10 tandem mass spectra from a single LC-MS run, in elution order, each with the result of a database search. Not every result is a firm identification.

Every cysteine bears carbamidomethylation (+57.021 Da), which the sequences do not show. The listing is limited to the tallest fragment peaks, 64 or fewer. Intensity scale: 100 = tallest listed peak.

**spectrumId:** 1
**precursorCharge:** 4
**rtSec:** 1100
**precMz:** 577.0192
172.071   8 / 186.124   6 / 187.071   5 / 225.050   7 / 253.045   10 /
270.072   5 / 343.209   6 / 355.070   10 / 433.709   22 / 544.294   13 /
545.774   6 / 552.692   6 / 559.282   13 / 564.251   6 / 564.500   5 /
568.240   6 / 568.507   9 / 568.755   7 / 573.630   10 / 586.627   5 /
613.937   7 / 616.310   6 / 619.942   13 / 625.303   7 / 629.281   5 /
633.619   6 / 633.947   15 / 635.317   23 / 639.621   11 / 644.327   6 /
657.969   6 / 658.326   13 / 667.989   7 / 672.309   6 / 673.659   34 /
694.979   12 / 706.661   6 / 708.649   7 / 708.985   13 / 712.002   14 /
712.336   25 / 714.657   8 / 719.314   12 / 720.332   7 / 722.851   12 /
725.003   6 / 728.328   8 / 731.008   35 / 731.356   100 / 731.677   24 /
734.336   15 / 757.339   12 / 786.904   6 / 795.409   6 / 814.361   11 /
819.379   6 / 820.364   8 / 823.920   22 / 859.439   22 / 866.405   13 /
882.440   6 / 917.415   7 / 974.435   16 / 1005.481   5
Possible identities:
1. TGVCRCRPNTQGPTCSEPAR as its M+1 isotope (confidence 90%)
Intensity explained: 10%
Precursor neutral mass: 2304.048 Da (M+1 peak)
Identified fragments: y(9) 974.435 | b(13)-NH3++ 734.336 | y(5) 559.282 | y(6) 719.314 | y(7) 820.364 | y(8) 917.415 | y(3) 343.209

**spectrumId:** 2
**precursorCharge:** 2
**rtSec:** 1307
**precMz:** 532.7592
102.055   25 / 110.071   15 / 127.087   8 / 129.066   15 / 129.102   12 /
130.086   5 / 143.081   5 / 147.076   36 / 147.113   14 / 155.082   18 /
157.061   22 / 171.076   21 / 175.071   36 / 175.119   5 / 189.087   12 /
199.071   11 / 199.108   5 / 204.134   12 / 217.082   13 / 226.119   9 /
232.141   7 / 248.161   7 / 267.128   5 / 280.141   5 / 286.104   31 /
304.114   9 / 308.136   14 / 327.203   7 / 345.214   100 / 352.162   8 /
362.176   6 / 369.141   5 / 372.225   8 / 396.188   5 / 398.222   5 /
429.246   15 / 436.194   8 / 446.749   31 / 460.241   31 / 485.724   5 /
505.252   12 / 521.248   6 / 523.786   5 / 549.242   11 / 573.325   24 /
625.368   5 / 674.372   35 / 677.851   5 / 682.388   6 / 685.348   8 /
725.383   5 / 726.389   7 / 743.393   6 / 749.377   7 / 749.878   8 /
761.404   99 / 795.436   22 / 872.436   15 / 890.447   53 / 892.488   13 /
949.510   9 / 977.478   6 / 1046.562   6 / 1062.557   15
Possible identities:
1. SSESTLDPTK (confidence 99%)
Intensity explained: 63%
Precursor neutral mass: 1063.504 Da
Identified fragments: y(3) 345.214 | y(7) 761.404 | y(8) 890.447 | b(2) 175.071 | a(2) 147.076 | y(6) 674.372 | y(4) 460.241 | b(3)-H2O 286.104 | Imm-E 102.055 | y(5) 573.325 | b(2)-H2O 157.061 | internal-ST-H2O 171.076 | y(8)-H2O 872.436 | y(1) 147.113 | internal-SE 217.082 | internal-ST 189.087 | y(1)-H2O 129.102 | internal-SE-H2O 199.071 | b(3) 304.114 | y(2) 248.161 | y(3)-H2O 327.203 | y(9) 977.478 | y(7)-H2O 743.393 | y(1)-NH3 130.086 | internal-PT 199.108

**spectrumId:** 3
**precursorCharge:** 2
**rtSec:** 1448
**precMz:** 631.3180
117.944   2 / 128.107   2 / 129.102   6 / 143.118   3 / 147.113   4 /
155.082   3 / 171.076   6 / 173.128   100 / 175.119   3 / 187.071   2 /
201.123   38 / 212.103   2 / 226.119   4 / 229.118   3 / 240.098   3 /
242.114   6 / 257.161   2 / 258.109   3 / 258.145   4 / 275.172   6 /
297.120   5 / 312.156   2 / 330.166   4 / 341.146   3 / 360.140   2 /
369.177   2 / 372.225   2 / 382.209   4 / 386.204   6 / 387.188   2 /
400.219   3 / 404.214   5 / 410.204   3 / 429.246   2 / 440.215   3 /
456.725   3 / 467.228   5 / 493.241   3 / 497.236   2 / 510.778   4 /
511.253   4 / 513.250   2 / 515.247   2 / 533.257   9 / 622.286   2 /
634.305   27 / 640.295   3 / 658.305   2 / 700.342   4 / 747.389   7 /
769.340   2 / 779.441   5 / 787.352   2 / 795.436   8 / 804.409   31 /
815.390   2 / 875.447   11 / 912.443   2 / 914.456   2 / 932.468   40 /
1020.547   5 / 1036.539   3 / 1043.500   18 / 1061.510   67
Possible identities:
1. TVEGAGLTEEQK (confidence 99%)
Intensity explained: 78%
Precursor neutral mass: 1260.621 Da
Identified fragments: a(2) 173.128 | y(10) 1061.510 | y(9) 932.468 | b(2) 201.123 | y(7) 804.409 | y(5) 634.305 | y(10)-H2O 1043.500 | y(8) 875.447 | y(4) 533.257 | y(6) 747.389 | y(2) 275.172 | y(1)-H2O 129.102 | y(3)-H2O 386.204 | y(3) 404.214 | b(3) 330.166 | y(2)-NH3 258.145 | y(1) 147.113 | internal-VE 229.118 | internal-EQ-H2O 240.098 | b(5)-H2O 440.215 | internal-EQ 258.109 | b(4)-H2O 369.177 | b(6) 515.247 | internal-EG 187.071 | b(6)-H2O 497.236 | y(2)-H2O 257.161 | b(4) 387.188 | internal-TEE 360.140 | y(9)-H2O 914.456 | b(3)-H2O 312.156

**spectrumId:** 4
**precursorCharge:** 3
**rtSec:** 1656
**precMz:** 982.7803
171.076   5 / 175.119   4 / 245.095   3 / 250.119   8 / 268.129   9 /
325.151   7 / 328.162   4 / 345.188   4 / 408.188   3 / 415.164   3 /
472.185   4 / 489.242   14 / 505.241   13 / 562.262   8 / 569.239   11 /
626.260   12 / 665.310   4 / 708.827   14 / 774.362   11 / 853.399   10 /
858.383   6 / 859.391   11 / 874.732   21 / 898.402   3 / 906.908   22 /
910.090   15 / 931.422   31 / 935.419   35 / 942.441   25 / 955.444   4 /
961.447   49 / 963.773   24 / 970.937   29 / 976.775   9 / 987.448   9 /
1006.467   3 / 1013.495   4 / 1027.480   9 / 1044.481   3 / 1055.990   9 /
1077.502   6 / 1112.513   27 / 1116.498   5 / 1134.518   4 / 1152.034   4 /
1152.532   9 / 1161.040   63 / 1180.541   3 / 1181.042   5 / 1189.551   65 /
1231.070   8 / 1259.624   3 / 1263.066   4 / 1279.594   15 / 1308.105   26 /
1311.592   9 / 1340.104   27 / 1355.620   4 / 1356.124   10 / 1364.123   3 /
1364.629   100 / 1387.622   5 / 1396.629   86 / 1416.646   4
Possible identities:
1. GPP(ox)GPM(ox)GPP(ox)GLAGPP(ox)GESGREGAP(ox)GAEGSP(ox)GR (confidence 65%)
Precursor neutral mass: 2945.319 Da
Identified fragments: y(30)-CH4SO++ 1364.629 | y(30)++ 1396.629 | y(26)++ 1189.551 | y(25)++ 1161.040 | parent-CH4SO+++ 961.447 | y(20)++ 935.419 | y(30)+++ 931.422 | y(21)++ 970.937 | y(24)++ 1112.513 | y(29)++ 1340.104 | y(29)-CH4SO++ 1308.105 | y(31)+++ 963.773 | y(19)++ 906.908 | y(28)-CH4SO++ 1279.594 | y(5) 489.242 | y(15)++ 708.827 | b(6)-CH4SO 505.241 | b(7) 626.260 | y(9) 859.391 | b(6) 569.239 | b(3) 268.129 | y(28)++ 1311.592 | parent-H2O+++ 976.775 | y(23)++ 1055.990 | y(11) 987.448 | y(25)-NH3++ 1152.532 | y(22)++ 1027.480 | b(7)-CH4SO 562.262 | y(27)-CH4SO++ 1231.070 | b(3)-H2O 250.119 | b(4) 325.151 | y(18)++ 858.383 | b(12) 1077.502 | y(26)-NH3++ 1181.042 | y(30)-H2O++ 1387.622 | internal-P(ox)G 171.076 | y(12) 1116.498 | y(27)++ 1263.066 | y(1) 175.119 | y(25)-H2O++ 1152.034 | b(13) 1134.518 | y(15) 1416.646 | internal-P(ox)GPM(ox)G 472.185 | y(3) 345.188 | y(3)-NH3 328.162 | y(14)++ 665.310 | y(19)-NH3++ 898.402 | y(26)-H2O++ 1180.541 | internal-PM(ox) 245.095 | b(23)++ 1044.481 | internal-P(ox)GPM(ox) 415.164 | b(11) 1006.467

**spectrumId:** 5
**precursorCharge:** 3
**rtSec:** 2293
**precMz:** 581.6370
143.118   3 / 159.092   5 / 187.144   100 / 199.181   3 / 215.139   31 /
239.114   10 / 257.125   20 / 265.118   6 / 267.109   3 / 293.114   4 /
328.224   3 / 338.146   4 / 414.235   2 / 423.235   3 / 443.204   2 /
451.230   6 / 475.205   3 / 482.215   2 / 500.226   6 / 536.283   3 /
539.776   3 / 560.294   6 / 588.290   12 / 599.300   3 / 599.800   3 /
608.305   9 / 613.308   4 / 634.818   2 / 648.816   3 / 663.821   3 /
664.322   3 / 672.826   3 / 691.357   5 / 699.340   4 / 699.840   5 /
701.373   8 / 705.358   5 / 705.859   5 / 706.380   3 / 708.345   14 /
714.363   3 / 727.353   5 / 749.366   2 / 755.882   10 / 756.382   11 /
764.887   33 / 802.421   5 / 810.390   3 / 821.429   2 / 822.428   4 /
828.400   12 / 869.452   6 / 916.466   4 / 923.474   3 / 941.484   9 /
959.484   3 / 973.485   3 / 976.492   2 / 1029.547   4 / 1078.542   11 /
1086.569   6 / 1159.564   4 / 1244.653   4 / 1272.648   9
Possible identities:
1. TLLAEHHITNLGWHT (confidence 99%)
Intensity explained: 74%
Precursor neutral mass: 1741.889 Da
Identified fragments: a(2) 187.144 | y(13)++ 764.887 | b(2) 215.139 | y(2) 257.125 | y(12)++ 708.345 | y(7) 828.400 | y(9) 1078.542 | y(13)-H2O++ iso1 756.382 | y(13)-H2O++ 755.882 | y(2)-H2O 239.114 | y(8) 941.484 | y(10)++ 608.305 | y(4) 500.226 | internal-LAEH 451.230 | b(7) 802.421 | Imm-W 159.092 | y(12)-H2O++ iso1 699.840 | y(6) 727.353 | y(12)-H2O++ 699.340 | internal-AEH 338.146 | y(5) 613.308 | y(7)-H2O 810.390 | y(11)++ 672.826 | y(9)++ 539.776 | b(3) 328.224 | internal-AEHH 475.205 | internal-EH 267.109 | y(10)-H2O++ iso1 599.800 | y(10)-H2O++ 599.300 | y(8)-H2O 923.474 | y(11)-H2O++ iso1 664.322 | y(11)-H2O++ 663.821 | y(3) 443.204 | y(14)++ 821.429 | y(4)-H2O 482.215

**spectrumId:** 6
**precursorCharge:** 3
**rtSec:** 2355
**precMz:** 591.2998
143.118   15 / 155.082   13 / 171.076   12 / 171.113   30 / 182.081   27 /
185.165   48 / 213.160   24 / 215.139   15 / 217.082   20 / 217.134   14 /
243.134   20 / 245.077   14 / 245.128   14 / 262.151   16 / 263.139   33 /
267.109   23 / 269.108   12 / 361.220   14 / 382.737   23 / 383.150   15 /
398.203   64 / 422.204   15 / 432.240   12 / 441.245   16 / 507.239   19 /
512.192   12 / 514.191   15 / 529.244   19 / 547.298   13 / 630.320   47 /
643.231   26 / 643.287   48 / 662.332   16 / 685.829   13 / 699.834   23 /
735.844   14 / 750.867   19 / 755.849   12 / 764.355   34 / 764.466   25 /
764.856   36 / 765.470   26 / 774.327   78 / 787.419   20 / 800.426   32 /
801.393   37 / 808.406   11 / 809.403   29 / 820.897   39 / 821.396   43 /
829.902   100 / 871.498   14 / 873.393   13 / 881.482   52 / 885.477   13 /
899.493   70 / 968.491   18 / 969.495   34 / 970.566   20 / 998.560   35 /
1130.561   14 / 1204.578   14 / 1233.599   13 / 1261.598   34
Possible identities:
1. LGTIRPSSSVMNMHEI (confidence 99%)
Intensity explained: 50%
Precursor neutral mass: 1770.878 Da
Identified fragments: y(15)++ 829.902 | y(6) 774.327 | b(9) 899.493 | y(3) 398.203 | b(9)-H2O 881.482 | y(5) 643.287 | y(15)-NH3++ 821.396 | b(15)++ 820.897 | y(14)++ 801.393 | b(10) 998.560 | b(2) 171.113 | internal-HE 267.109 | a(10) 970.566 | y(2)-H2O 243.134 | y(13)++ 750.867 | y(4) 529.244 | b(9)-H2O++ 441.245 | internal-MNMH 514.191 | internal-TI 215.139 | a(2) 143.118 | internal-NMH 383.150 | a(9) 871.498 | y(7) 873.393 | internal-NMHE 512.192 | internal-MH 269.108

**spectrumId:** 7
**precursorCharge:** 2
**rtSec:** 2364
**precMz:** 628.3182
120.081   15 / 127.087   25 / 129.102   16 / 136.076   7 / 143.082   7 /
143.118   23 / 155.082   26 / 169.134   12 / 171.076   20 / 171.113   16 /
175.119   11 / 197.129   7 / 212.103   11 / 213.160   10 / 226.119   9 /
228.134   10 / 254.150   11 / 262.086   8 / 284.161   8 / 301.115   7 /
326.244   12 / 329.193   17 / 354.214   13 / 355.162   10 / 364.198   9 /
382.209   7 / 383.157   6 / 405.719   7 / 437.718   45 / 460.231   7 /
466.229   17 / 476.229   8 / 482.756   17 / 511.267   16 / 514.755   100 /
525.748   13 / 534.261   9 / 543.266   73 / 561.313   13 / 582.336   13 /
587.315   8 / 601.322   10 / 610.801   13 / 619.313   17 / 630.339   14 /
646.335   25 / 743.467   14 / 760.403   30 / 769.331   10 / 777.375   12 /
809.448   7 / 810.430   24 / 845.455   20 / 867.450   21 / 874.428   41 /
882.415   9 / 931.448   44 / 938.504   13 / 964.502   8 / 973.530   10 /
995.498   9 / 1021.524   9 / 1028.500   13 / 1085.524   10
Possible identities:
1. GLGPGPMGLM(ox)GPR (confidence 75%)
2. GLGPGPM(ox)GLMGPR (confidence 20%)
Same sequence; the site is what is uncertain.
Precursor neutral mass: 1254.622 Da
Identified fragments (first sequence): y(10)++ 514.755 | y(11)++ 543.266 | y(8)++ 437.718 | y(9) 931.448 | y(8) 874.428 | internal-GP 155.082 | y(6) 646.335 | internal-GP-CO 127.087 | y(8)-CH4SO 810.430 | a(2) 143.118 | y(9)-CH4SO 867.450 | y(3) 329.193 | parent-H2O++ 619.313 | y(10)-CH4SO++ 482.756 | y(9)++ 466.229 | b(2) 171.113 | y(11)-CH4SO++ 511.267 | a(5) 354.214 | y(6)-CH4SO 582.336 | y(10) 1028.500 | y(7) 777.375 | y(1) 175.119 | internal-GPG 212.103 | b(3) 228.134 | y(11) 1085.524 | b(5)-H2O 364.198 | y(11)-CH4SO 1021.524 | y(10)-CH4SO 964.502 | y(4) 476.229 | b(5) 382.209 | y(8)-CH4SO++ 405.719

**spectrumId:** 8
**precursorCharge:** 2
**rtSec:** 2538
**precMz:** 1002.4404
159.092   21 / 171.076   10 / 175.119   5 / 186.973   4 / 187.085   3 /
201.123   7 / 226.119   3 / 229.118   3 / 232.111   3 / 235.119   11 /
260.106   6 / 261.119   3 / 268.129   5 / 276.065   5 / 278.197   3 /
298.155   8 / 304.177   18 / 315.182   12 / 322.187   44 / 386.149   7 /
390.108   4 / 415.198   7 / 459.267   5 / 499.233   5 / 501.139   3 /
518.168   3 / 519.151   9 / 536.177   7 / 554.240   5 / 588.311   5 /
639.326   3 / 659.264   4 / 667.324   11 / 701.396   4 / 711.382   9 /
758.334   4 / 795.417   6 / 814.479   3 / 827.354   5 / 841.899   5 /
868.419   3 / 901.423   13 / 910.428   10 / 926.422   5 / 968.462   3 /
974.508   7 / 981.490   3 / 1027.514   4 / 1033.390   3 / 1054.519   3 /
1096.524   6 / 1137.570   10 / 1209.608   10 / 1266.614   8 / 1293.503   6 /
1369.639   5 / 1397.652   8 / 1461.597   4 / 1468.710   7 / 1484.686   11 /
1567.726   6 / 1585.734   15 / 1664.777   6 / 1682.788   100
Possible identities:
1. DIWKPAPCQICVCDNGA (confidence 99%)
Intensity explained: 28%
Precursor neutral mass: 2002.866 Da
Identified fragments: Imm-W 159.092 | internal-PAPCQI 667.324 | b(10) 1209.608 | b(6) 711.382 | y(5)-NH3 519.151 | internal-PCQ 386.149 | b(12) 1468.710 | a(2) 201.123 | y(5) 536.177 | b(3) 415.198 | y(11) 1293.503 | b(9) 1096.524 | internal-PCQI 499.233 | b(11) 1369.639 | internal-PAPCQ 554.240 | internal-CDN 390.108 | internal-PCQIC 659.264 | internal-PCQICV 758.334 | y(13) 1461.597 | b(8) 968.462 | b(2) 229.118 | y(3) 261.119 | y(5)-H2O 518.168

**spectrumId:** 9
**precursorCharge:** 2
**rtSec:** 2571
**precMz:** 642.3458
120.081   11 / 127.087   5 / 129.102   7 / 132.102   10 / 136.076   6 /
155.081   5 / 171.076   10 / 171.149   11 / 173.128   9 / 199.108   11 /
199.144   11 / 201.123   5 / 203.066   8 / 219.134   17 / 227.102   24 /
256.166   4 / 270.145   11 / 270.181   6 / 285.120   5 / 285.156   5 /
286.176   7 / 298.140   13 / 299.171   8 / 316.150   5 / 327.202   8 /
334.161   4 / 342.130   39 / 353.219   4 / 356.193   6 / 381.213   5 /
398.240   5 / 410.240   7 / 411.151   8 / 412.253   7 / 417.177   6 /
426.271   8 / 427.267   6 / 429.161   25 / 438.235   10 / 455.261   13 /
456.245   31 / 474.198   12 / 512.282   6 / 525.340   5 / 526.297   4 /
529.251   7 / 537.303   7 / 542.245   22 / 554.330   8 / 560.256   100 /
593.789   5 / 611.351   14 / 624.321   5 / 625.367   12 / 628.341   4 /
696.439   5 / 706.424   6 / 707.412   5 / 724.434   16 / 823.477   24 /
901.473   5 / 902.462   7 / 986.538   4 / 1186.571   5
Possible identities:
1. VVAQGVGIPEDSI (confidence 99%)
Intensity explained: 61%
Precursor neutral mass: 1282.677 Da
Identified fragments: y(5) 560.256 | internal-PED 342.130 | internal-PEDS 429.161 | internal-PE 227.102 | y(5)-H2O 542.245 | y(2) 219.134 | b(8) 724.434 | b(7) 611.351 | b(5) 455.261 | internal-PE-CO 199.108 | b(2) 199.144 | a(2) 171.149 | b(5)-NH3 438.235 | y(1) 132.102 | internal-GVGI 327.202 | internal-VAQ 299.171 | internal-DS 203.066 | b(6) 554.330 | b(6)-NH3 537.303 | b(8)-H2O 706.424 | b(3) 270.181 | internal-VAQG 356.193 | a(5) 427.267 | y(3)-H2O 316.150 | a(8) 696.439 | y(2)-H2O 201.123 | b(4)-NH3 381.213 | internal-QGV 285.156 | b(8)-NH3 707.412 | b(4) 398.240 | y(3) 334.161

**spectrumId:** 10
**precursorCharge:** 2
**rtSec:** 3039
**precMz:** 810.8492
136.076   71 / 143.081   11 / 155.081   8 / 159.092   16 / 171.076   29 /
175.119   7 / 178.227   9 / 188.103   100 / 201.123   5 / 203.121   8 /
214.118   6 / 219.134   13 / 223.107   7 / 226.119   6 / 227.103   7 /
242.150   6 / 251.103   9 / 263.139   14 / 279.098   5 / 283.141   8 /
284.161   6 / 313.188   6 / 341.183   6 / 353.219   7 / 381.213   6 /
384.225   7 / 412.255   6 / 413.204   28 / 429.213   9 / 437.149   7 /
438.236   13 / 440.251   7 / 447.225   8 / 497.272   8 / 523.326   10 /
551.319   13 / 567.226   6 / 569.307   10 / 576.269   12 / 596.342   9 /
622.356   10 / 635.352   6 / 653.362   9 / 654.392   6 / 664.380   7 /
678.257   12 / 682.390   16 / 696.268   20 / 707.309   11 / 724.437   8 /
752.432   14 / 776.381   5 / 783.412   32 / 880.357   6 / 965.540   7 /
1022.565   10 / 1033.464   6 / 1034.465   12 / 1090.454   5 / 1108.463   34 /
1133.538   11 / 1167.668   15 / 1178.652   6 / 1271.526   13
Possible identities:
1. TSACFEPSLDYMVT (confidence 90%)
Intensity explained: 34%
Precursor neutral mass: 1619.684 Da
Identified fragments: Imm-Y 136.076 | b(10) 1108.463 | b(2)-H2O 171.076 | internal-PSLD 413.204 | b(6) 696.268 | b(11) 1271.526 | y(2) 219.134 | b(6)-H2O 678.257 | internal-PSLDY 576.269 | internal-PSLDYM 707.309 | internal-CFE 437.149 | b(8) 880.357 | b(5) 567.226 | b(10)-H2O 1090.454 | y(2)-H2O 201.123

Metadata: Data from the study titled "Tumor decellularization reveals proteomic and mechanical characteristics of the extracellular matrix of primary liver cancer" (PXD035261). Biological source: Homo sapiens. Proteolysis was carried out with trypsin. Mass spectrometer: Orbitrap Fusion Lumos. Fragmentation method: HCD.